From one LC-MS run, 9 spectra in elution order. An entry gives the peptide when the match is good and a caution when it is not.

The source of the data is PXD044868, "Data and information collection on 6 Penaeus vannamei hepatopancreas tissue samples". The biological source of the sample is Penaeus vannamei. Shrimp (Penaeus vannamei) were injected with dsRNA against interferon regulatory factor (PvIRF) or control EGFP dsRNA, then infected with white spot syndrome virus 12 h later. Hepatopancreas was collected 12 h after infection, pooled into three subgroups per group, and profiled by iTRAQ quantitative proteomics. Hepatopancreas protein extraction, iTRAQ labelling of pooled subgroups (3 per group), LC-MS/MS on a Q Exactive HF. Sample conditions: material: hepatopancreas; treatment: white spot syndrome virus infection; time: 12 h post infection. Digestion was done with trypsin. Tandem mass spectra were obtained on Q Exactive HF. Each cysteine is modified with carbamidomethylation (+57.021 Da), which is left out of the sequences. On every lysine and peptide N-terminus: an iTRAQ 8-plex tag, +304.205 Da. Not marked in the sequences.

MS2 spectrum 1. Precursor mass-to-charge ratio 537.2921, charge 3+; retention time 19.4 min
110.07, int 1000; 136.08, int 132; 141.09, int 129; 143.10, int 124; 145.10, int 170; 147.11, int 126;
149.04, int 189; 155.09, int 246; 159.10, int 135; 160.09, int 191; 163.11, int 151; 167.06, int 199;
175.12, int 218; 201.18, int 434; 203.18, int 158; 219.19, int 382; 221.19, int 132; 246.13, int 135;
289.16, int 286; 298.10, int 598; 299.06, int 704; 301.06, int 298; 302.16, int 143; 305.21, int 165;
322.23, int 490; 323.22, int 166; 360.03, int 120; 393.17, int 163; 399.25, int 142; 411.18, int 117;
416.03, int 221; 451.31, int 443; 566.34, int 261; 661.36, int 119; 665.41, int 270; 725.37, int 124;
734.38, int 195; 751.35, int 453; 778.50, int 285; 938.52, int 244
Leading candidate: ARPEYVTAENR 60%
Fragment annotation: y1 175.12 | y2 289.16 | b9^2 661.36 | immonium Y 136.08

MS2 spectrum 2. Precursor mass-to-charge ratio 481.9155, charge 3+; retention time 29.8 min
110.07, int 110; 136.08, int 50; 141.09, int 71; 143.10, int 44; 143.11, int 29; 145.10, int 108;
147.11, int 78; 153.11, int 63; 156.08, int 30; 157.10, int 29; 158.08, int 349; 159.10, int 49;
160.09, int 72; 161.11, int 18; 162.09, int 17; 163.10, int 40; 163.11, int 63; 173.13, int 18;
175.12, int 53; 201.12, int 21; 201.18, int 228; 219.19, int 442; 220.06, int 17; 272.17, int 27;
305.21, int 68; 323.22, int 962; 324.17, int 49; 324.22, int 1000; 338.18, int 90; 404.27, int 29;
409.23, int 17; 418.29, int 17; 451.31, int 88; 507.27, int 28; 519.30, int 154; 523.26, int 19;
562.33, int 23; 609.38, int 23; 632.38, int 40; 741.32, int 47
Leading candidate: VDIAGSGSDYR 90%
Mods: only the fixed ones
Fragment annotation: y1 175.12 | y2 338.18 | y7 741.32 | b1 404.27 | b2 519.30 | b3 632.38 | immonium Y 136.08 | intact tag 305.21

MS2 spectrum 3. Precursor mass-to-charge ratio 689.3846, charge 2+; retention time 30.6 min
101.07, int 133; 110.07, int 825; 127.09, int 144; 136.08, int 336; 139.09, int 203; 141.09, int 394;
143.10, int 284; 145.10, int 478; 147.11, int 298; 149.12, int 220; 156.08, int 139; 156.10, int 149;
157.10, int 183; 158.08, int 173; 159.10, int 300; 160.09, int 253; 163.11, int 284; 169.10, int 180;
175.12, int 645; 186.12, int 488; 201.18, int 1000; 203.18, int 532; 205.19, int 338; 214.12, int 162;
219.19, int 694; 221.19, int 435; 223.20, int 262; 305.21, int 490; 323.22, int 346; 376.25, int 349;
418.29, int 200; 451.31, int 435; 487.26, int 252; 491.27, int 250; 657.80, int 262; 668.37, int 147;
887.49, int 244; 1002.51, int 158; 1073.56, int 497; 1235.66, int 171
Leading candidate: ADITELQQR 90%
Mods: only the fixed ones
Fragment annotation: y1 175.12 | y7 887.49 | y8 1002.51 | b1 376.25 | b2 491.27 | immonium Q 101.07

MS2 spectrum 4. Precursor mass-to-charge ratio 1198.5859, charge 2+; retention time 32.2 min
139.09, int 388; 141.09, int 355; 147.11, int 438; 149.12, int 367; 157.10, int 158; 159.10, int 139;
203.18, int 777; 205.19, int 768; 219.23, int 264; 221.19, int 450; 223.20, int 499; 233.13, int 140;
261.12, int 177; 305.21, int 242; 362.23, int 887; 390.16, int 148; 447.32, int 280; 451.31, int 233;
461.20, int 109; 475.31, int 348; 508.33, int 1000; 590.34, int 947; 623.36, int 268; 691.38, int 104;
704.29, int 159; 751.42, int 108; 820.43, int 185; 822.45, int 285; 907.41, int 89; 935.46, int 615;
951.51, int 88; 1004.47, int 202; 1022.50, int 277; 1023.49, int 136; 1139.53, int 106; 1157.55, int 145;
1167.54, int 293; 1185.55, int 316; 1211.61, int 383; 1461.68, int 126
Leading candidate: GIDTEDSYPYEAQDGK 99%
Mods: only the fixed ones
Fragment annotation: y1 451.31 | y2 508.33 | y3 623.36 | y4 751.42 | y5 822.45 | y6 951.51 | y8 1211.61 | y10 1461.68 | b1 362.23 | b2 475.31 | b3 590.34 | b4 691.38 | b5 820.43 | b6 935.46 | b7 1022.50 | b8 1185.55 | b7-H2O 1004.47 | b8-H2O 1167.54 | a2 447.32 | a8 1157.55 | YP-CO internal 233.13 | YP internal 261.12 | PYE internal 390.16 | PYEA internal 461.20 | PYEAQD internal 704.29

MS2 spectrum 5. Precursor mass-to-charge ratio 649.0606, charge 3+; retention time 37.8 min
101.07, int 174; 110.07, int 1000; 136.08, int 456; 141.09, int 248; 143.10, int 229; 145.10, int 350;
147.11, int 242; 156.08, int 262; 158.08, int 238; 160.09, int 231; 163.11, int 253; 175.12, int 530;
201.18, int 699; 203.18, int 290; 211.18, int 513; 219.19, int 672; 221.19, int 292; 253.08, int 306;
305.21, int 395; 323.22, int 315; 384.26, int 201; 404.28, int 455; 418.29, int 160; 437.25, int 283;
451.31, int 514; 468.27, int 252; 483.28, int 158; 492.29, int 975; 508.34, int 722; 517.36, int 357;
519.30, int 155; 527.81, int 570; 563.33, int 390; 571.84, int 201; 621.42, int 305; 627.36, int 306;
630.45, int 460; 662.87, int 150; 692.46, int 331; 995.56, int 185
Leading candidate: VLLHTDAAQAIGK 99%
Mods: only the fixed ones
Fragment annotation: y1 451.31 | y2 508.34 | y3 621.42 | y4 692.46 | b1 404.28 | b2 517.36 | b3 630.45 | b4^2 384.26 | b6^2 492.29 | b7^2 527.81 | b8^2 563.33 | b9^2 627.36 | b10^2 662.87 | b6-H2O^2 483.28 | immonium Q 101.07 | immonium H 110.07

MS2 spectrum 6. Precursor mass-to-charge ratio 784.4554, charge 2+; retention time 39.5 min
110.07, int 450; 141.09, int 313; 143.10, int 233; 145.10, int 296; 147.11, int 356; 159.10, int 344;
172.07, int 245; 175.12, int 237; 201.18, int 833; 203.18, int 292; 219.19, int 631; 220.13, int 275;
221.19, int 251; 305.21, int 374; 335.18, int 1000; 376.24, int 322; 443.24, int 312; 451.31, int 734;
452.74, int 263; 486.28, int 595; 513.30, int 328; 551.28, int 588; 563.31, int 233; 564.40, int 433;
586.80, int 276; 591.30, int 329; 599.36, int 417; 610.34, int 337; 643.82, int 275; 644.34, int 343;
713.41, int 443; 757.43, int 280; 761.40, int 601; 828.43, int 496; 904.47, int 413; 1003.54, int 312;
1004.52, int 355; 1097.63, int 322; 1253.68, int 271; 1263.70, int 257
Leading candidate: GNDNWLIK 90%
Mods: only the fixed ones
Fragment annotation: y1 451.31 | y2 564.40 | b3 591.30 | b6 1004.52 | a3 563.31

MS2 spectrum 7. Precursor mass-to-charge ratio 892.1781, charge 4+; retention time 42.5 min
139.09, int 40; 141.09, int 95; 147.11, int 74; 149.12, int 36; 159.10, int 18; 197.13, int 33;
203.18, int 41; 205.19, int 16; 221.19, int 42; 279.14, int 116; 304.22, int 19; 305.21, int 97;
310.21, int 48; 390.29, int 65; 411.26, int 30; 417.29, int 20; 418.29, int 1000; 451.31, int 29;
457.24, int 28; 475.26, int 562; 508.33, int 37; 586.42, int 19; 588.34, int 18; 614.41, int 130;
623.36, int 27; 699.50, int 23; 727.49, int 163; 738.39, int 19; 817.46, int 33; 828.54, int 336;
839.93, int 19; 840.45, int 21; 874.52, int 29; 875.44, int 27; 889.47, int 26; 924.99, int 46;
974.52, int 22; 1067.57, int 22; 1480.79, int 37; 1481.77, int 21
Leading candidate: GNVLEPQGIVHDDVAVANMEM[Oxidation]ECDNGK 50%; else GNVLEPQGIVHDDVAVANM[Oxidation]EMECDNGK 35%
Fragment annotation (first sequence): y1 451.31 | y2 508.33 | b5 817.46 | b13^2 839.93 | b14^2 889.47 | b15^2 924.99 | b16^2 974.52

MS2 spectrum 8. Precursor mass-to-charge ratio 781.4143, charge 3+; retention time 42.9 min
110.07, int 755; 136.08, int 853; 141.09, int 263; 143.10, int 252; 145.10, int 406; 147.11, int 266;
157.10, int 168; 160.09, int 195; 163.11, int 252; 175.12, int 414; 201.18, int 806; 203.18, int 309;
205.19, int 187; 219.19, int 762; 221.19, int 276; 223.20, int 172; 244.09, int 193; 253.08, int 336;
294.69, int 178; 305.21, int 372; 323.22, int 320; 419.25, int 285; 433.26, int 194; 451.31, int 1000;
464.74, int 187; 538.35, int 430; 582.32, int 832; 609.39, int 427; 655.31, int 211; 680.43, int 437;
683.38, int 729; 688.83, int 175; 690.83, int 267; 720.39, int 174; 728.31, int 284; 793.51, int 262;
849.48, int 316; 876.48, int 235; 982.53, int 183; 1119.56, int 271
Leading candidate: QQDTVQDLQEAVPNLPSR 90%
Mods: only the fixed ones
Fragment annotation: y1 175.12 | y6 683.38 | y9 982.53 | b1 433.26 | b5 876.48 | b7 1119.56

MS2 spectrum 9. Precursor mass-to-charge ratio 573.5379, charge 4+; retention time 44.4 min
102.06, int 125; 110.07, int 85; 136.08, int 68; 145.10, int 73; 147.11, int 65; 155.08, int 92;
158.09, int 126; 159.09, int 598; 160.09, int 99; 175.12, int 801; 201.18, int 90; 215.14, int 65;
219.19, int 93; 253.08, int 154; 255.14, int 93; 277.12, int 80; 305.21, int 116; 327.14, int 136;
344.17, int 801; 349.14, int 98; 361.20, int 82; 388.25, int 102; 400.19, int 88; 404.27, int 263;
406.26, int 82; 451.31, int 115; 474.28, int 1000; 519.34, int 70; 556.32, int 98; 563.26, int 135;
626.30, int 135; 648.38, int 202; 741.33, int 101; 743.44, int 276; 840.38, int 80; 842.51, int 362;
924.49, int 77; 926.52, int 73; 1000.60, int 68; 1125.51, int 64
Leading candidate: TLEFEIEPGMVDGQEHR 99%
Mods: only the fixed ones
Fragment annotation: y1 175.12 | y5 626.30 | y6 741.33 | y7 840.38 | y10 1125.51 | y10^2 563.26 | b1 406.26 | b2 519.34 | b3 648.38 | b5 924.49 | y1-NH3 158.09 | immonium E 102.06 | immonium H 110.07